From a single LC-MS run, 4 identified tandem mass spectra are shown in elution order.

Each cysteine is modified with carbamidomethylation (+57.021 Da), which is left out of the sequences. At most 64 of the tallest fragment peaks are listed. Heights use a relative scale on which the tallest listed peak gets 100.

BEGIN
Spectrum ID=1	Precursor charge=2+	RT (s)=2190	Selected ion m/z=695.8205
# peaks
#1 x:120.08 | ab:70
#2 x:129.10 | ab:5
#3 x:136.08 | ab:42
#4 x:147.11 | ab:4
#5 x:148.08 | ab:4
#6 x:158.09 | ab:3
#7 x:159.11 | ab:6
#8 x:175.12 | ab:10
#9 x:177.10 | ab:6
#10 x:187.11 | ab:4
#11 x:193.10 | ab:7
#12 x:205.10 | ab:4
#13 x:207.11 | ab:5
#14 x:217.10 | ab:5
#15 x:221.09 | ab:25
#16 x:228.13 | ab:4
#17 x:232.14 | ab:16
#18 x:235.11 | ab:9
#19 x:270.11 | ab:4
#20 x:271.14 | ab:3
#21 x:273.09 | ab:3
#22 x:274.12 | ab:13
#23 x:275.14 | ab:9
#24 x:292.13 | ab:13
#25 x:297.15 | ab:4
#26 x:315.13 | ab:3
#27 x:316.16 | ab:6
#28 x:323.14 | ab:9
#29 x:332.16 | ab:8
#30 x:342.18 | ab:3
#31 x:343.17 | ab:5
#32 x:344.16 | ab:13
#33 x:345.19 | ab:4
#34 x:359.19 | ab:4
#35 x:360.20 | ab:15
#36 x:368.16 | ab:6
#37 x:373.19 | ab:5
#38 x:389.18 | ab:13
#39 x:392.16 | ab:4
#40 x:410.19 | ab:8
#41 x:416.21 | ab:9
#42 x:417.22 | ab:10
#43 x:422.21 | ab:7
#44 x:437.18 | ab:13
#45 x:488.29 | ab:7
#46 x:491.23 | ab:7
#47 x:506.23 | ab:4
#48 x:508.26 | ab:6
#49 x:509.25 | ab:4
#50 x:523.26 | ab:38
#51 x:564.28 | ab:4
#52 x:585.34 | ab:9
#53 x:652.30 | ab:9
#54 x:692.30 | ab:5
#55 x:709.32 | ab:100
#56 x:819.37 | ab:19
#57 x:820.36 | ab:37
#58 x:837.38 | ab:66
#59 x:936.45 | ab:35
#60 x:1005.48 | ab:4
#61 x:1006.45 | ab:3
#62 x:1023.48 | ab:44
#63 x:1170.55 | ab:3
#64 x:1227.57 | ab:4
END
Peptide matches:
1. YGFSVQGEYQGR, 0.99
Fragment matches: immonium F 120.08; immonium Y 136.08; y1-NH3 158.09; SV-CO internal 159.11; y1 175.12; GF-CO internal 177.10; SV internal 187.11; a2 193.10; GF internal 205.10; FS-CO internal 207.11; FS-H2O internal 217.10; b2 221.09; VQ internal 228.13; y2 232.14; FS internal 235.11; YQ internal 292.13; QGE internal 315.13; y3-H2O 342.18; y3-NH3 343.17; y3 360.20; b3 368.16; y7-H2O++ 410.19; b4-H2O 437.18; y4-NH3 506.23; y4 523.26; y5 652.30; y6-NH3 692.30; y6 709.32; y7-H2O 819.37; y7-NH3 820.36; y7 837.38; y8 936.45; y9-H2O 1005.48; y9-NH3 1006.45; y9 1023.48; y10 1170.55; y11 1227.57

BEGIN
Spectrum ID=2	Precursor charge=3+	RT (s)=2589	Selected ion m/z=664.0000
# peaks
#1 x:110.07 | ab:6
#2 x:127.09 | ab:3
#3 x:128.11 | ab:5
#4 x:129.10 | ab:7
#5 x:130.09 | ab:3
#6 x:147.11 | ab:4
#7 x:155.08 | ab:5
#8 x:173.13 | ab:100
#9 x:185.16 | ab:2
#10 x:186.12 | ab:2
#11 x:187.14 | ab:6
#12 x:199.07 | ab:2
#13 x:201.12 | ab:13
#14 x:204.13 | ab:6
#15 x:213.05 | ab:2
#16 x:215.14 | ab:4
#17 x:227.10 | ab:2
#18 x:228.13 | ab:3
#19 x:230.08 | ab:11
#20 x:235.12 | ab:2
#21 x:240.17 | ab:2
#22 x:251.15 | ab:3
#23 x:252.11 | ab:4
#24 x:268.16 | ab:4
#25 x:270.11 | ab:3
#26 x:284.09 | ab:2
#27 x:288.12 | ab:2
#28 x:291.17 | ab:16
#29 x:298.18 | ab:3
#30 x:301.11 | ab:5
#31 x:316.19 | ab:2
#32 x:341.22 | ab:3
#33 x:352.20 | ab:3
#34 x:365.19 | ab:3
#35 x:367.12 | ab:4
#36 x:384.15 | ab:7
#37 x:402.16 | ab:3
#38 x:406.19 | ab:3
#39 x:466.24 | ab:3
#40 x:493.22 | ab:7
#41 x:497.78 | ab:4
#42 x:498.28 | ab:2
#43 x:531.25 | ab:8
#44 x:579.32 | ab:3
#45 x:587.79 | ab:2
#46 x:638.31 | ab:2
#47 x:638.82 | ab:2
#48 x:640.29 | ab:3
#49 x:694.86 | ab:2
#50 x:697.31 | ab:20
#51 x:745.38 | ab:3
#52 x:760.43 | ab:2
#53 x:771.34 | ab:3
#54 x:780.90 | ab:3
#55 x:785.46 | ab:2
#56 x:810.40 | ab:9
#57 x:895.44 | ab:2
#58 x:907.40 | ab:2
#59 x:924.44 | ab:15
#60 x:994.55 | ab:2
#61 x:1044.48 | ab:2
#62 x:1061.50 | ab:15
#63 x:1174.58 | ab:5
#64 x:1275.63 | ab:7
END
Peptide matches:
1. SLNDATITLHNIGFSDSGK, 0.99
Fragment matches: immonium H 110.07; y1-H2O 129.10; y1-NH3 130.09; y1 147.11; a2 173.13; y2-H2O 186.12; TI-CO internal 187.14; b2 201.12; y2 204.13; TI internal 215.14; LN internal 228.13; ND internal 230.08; LH internal 251.15; HN internal 252.11; DAT-H2O internal 270.11; DAT internal 288.12; y3 291.17; TIT-H2O internal 298.18; NDA internal 301.11; TIT internal 316.19; TLH internal 352.20; LHN internal 365.19; NDAT internal 402.16; y4 406.19; TLHN internal 466.24; y5 493.22; y10++ 531.25; y11++ 587.79; y12++ 638.31; y12++ iso1 638.82; y6 640.29; y13++ 694.86; y7 697.31; y14++ 745.38; y15++ 780.90; y8 810.40; y17++ 895.44; y9-NH3 907.40; y9 924.44; y10-NH3 1044.48; y10 1061.50; y11 1174.58; y12 1275.63

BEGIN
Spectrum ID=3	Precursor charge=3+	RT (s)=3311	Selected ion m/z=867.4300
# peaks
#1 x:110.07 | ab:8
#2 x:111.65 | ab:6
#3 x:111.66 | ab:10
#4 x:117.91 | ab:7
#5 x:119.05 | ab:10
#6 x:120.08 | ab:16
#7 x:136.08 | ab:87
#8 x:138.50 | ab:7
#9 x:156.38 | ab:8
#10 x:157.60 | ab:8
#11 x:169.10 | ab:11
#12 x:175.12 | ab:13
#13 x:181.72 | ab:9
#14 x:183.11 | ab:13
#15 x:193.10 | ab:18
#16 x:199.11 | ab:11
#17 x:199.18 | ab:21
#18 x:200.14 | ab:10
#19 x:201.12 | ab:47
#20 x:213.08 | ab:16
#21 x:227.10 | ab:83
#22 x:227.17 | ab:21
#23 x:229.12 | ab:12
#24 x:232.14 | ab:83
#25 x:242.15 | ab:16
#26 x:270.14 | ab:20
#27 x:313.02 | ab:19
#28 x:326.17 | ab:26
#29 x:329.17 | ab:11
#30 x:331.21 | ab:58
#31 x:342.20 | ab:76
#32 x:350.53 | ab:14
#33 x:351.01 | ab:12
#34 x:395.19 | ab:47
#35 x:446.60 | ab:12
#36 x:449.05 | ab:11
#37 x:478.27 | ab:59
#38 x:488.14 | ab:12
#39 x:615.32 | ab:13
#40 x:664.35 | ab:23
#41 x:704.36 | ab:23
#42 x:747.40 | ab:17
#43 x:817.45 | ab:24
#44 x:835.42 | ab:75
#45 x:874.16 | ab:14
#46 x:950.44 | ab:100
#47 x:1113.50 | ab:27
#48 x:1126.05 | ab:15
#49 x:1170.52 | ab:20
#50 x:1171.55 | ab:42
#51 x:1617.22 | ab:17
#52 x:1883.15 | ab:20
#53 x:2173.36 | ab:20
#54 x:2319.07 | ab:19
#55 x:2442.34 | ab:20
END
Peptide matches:
1. ILDIQYAPEVSVTGYDGNWFVGR as its M+1 isotope, 0.90
Fragment matches: immonium F 120.08; immonium Y 136.08; AP internal 169.10; y1 175.12; VT-H2O internal 183.11; PE-CO internal 199.11; a2 199.18; VT internal 201.12; PE internal 227.10; b2 227.17; LD internal 229.12; y2 232.14; IQ internal 242.15; PEV internal 326.17; y3 331.21; b3 342.20; y4 478.27; y5 664.35; b7 817.45; y7 835.42; y8 950.44; y9 1113.50; y10 1170.52

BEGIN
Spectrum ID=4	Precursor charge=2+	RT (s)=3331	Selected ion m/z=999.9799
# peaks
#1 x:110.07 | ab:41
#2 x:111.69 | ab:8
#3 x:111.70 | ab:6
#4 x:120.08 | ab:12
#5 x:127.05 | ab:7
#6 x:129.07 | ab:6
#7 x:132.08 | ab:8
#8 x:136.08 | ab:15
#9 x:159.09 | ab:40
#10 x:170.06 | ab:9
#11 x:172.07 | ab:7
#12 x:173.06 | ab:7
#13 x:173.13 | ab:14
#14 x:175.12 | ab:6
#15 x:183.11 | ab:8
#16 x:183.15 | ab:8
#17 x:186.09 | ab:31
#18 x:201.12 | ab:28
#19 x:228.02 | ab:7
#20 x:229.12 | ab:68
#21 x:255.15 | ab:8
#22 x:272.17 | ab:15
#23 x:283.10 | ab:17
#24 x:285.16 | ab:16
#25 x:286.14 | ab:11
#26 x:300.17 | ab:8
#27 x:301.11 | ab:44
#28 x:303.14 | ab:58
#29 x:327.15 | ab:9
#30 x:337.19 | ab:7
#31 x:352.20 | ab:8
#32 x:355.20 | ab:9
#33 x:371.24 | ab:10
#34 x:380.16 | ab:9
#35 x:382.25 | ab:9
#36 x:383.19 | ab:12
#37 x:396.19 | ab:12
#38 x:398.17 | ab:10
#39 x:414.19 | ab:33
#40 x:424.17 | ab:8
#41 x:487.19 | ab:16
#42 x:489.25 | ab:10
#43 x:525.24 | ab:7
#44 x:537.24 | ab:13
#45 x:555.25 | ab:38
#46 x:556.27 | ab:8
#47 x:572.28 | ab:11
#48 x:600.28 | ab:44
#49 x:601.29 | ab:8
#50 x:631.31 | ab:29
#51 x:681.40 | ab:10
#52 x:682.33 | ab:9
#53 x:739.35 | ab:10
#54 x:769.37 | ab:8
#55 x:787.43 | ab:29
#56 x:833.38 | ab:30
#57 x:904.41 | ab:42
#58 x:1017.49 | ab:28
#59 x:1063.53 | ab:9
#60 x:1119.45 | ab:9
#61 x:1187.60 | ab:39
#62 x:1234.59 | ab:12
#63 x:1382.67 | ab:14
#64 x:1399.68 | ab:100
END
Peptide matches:
1. LDGQWPDGLLASDNTLHF, 0.99
Fragment matches: immonium H 110.07; immonium F 120.08; immonium W 159.09; DG internal 173.06; GQ internal 186.09; a2 201.12; b2 229.12; b3 286.14; DGQ internal 301.11; y2 303.14; PDGL internal 383.19; b4-H2O 396.19; b4 414.19; DGQW internal 487.19; a5 572.28; b5 600.28; y5 631.31; y7 833.38; y8 904.41; y9 1017.49; y11 1187.60; y13 1399.68

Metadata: The sample analysed here came from Homo sapiens. Fragmentation type: HCD.